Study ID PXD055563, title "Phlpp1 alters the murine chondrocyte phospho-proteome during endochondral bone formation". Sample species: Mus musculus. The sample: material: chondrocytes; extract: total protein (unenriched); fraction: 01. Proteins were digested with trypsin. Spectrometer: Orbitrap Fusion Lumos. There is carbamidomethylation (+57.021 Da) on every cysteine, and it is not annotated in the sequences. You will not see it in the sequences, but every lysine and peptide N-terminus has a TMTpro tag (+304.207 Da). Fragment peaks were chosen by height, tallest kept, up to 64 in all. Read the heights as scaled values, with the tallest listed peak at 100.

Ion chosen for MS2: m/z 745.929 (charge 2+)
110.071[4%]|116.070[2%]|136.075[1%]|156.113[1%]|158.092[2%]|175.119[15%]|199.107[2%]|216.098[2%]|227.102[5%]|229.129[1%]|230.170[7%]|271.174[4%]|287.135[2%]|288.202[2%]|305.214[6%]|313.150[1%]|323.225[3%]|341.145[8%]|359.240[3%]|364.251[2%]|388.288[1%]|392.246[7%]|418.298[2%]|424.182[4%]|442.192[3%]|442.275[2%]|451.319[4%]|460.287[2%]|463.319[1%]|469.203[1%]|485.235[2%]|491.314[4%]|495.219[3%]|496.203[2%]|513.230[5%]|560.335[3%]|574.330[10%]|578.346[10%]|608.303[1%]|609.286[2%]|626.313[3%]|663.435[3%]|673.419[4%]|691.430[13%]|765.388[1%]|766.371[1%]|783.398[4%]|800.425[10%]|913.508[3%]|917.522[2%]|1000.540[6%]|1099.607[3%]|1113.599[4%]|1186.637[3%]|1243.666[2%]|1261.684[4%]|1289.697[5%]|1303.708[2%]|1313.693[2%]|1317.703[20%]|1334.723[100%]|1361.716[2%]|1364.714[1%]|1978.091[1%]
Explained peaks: y1+ 175.119, y2+ 288.202, y3+ 359.240, y4+ 460.287, y5+ 574.330, y7+ 800.425, y8+ 913.508, y9+ 1000.540, y10+ 1099.607, b1+ 392.246, b2+ 491.314, b3+ 578.346, b4+ 691.430, b6+ 917.522, y1-NH3+ 158.092, y2-NH3+ 271.174, y4-H2O+ 442.275, y7-NH3+ 783.398, b3-H2O+ 560.335, b4-H2O+ 673.419, a1+ 364.251, a2+ 463.319, a4+ 663.435, int. NTA 287.135, int. PEN 341.145, int. PENT 442.192, int. PENTA 513.230, int. PENTAI 626.313, whole tag 305.214
Interpretation: SVSLPENTAIR
ID confidence: very high, 99%
Elemental formula: C58[13C]7H112N16[15N]2O21 | Calculated mass: 1489.8425 Da | Matched intensity: 42% | Bonds covered: 9 of 10 | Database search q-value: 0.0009 | Protein: FAT atypical cadherin 1 (Fat1, A0A1L1SQU7) | Residues: 156-166 | Precursor neutral mass: 1489.843 Da | Residues whose order the peaks leave open: P5-E6